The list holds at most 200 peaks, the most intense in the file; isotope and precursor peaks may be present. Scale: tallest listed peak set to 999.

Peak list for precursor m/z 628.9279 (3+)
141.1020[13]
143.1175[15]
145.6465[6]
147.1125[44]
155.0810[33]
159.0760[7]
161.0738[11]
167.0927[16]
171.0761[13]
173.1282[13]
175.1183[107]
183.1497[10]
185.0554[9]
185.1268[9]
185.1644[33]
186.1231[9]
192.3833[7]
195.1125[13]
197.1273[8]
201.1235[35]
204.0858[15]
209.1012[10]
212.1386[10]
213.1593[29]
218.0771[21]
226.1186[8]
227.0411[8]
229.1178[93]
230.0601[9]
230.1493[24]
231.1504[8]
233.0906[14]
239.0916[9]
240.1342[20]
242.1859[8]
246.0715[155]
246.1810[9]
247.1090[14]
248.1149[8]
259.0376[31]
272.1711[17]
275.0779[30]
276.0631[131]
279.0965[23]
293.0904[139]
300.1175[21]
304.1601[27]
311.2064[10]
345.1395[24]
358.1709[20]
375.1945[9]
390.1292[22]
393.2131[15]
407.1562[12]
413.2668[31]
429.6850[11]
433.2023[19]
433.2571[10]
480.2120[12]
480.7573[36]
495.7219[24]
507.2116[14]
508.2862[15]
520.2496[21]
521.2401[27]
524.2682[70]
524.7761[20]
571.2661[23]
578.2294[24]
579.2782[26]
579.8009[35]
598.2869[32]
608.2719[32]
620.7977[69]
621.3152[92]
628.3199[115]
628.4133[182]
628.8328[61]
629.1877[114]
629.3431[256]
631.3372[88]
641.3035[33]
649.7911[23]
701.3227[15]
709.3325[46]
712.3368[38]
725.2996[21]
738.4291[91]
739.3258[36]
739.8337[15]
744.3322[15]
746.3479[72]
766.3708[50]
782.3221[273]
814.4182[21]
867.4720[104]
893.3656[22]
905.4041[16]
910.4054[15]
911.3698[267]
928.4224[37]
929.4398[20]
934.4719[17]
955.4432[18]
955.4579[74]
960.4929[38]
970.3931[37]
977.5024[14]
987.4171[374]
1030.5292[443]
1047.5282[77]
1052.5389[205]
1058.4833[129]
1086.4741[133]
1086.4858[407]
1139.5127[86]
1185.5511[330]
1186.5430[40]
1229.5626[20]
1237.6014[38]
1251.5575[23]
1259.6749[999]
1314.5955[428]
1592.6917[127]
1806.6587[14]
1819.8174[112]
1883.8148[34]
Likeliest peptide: KEEYGHNEVVEYDC(+57.02)N [high, 99%]
Molecular formula: C79H113N21O31S
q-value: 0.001
Source protein: Complement factor H-related protein 5 (CFHR5, Q9BXR6)
Residues: 224-238
Protein's organism: Homo sapiens
Neutral mass: 1883.762 Da
Cleavage: one end was not made by the enzyme
Peak identities: 230.1493 a2, 231.1504 a2 isotope, 240.1342 b2-H2O, 276.0631 y2-NH3, 293.0904 y2, 429.6850 b7 2+, 507.2116 int. VEYD, 739.3258 b12 2+, 739.8337 b12 2+ isotope, 744.3322 b6, 970.3931 b8-NH3, 987.4171 b8, 1058.4833 a9, 1086.4858 b9, 1185.5511 b10, 1314.5955 b11, 1592.6917 b13

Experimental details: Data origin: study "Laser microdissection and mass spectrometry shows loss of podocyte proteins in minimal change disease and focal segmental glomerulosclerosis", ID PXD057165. Sample source (organism): Homo sapiens. Recorded for this sample: material: kidney glomeruli (laser-microdissected, FFPE biopsy); clinical group: membranous nephropathy. enzyme=trypsin. For these measurements the instrument was Q Exactive.